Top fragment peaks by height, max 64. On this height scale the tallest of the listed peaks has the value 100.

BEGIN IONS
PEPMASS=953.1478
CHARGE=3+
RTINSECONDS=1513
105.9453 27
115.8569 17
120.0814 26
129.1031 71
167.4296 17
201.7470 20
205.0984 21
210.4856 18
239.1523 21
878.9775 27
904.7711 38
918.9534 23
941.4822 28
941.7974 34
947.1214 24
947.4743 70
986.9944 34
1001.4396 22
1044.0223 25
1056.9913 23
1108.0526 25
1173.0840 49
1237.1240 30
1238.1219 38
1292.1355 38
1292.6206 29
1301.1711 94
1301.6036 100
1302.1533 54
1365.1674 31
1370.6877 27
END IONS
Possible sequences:
#1 KQQEEEISEIRGEQQDIAWGSQIR, probability 60%
#2 anything else, probability 40%
Neutral mass: 2856.422 Da
Fragment matches: b2-H2O 239.1523 | p-H2O 3+ 947.1214 | p-NH3 3+ 947.4743 | y17 2+ 986.9944 | y19 2+ 1108.0526 | y21 2+ 1237.1240 | y22-H2O 2+ 1292.1355 | y22-NH3 2+ 1292.6206 | y23 2+ 1365.1674 | b11 1370.6877

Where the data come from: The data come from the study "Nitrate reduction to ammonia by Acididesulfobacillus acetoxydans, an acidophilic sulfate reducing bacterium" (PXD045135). This one is from Acididesulfobacillus acetoxydans. Sample conditions: strain: DSM 29876; material: cells; medium: anoxic basal medium with glycerol and yeast extract; time: mid-exponential phase; treatment: nitrate as electron acceptor (20 mM nitrate). The peptides come from proteins digested with trypsin. Fragmentation: HCD; instrument: Orbitrap Exploris 480.